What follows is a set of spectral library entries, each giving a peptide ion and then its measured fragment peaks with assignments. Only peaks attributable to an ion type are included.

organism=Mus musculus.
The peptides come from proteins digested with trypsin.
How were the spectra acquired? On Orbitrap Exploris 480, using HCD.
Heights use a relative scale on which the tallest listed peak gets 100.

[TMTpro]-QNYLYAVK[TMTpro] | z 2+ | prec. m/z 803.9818
136.0767 <13> <imm(Y)>
278.1156 <8> <internal NY>
305.2160 <31> <whole tag>
405.2807 <19> <a1>
433.2758 <56> <b1>
451.3228 <90> <y1>
519.3256 <13> <a2>
547.3193 <61> <b2>
550.3922 <54> <y2>
621.4288 <56> <y3>
682.3893 <48> <a3>
710.3840 <89> <b3>
784.4935 <61> <y4>
795.4734 <30> <p-NH3^2+>
823.4688 <100> <b4>
897.5815 <26> <y5>
958.5408 <16> <a5>
986.5340 <87> <b5>
1029.5801 <8> <a6>
1040.5475 <6> <b6-NH3>
1057.5715 <71> <b6>
1060.6432 <11> <y6>
1139.6146 <6> <b7-NH3>
1156.6405 <27> <b7>
1174.6858 <14> <y7>
Match probability: 0.99

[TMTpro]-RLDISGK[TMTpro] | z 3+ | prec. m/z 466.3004
231.1630 <6> <b1^2+>
305.2166 <13> <whole tag>
345.2193 <100> <b3^2+>
445.2779 <4> <b5^2+>
451.3239 <13> <y1>
461.3226 <5> <b1>
508.3451 <40> <y2>
557.3773 <9> <b2-NH3>
595.3775 <52> <y3>
672.4053 <57> <b3-NH3>
689.4317 <24> <b3>
708.4624 <26> <y4>
785.4905 <7> <b4-NH3>
936.5715 <8> <y6>
946.5725 <4> <b6>
Match probability: 0.95